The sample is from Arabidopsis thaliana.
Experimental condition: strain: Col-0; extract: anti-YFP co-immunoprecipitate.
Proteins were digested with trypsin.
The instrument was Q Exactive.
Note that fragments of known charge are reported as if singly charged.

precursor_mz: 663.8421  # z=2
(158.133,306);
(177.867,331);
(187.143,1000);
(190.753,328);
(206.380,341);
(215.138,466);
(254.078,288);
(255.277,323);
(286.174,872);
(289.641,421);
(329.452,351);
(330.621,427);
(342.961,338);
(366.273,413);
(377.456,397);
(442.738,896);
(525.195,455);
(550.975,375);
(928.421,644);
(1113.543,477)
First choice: TLAIWDTMTFK (90%)
Chemical formula: C62H95N13O17S
Calculated monoisotopic mass: 1325.6690 Da
Precursor error: +0.5 ppm
Intensity explained: 32%
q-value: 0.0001
Observed mass: 1325.670 Da
Matched peaks:
187.14  a2+
286.17  b3+
928.42  y7+
215.14  b2+